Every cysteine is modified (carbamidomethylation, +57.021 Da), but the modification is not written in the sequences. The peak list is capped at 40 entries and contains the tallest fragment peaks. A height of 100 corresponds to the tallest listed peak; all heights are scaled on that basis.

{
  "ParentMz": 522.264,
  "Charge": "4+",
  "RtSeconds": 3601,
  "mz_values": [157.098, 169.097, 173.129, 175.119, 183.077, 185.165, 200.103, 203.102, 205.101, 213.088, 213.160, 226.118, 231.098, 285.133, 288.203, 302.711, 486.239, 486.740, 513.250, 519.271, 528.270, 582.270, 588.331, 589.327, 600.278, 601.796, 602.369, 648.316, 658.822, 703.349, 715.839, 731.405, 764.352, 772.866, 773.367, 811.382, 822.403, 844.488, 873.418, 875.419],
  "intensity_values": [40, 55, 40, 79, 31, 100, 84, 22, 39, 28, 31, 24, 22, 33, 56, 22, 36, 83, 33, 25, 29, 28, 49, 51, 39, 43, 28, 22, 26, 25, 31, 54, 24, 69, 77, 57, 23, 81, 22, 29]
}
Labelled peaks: 175.12 y1; 185.17 a2; 213.16 b2; 288.20 y2; 528.27 y8^2+; 600.28 b15^3+; 601.80 y9^2+; 658.82 y10^2+; 715.84 y11^2+; 764.35 y12-NH3^2+; 772.87 y12^2+; 773.37 y12^2+ M+1; 822.40 y13^2+
Candidates:
1. LVETVNNNFSERHEEIR - 99%
Modified residues: none
Formula: C88H140N28O31
Explained intensity: 37%
Cleavages seen: 9 of 16
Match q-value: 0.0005
From protein: Large ribosomal subunit protein eL8 (rpl-7A, Q966C6)
Taxon: Caenorhabditis elegans

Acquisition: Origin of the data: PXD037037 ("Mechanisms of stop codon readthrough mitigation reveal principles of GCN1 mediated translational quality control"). Species listed for the study: Caenorhabditis elegans and Homo sapiens. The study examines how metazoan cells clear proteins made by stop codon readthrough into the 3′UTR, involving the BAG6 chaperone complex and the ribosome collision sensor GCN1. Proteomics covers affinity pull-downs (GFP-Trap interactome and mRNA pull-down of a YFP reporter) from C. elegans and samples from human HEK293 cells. Protease used: trypsin. Data were collected with HCD fragmentation on Q Exactive HF.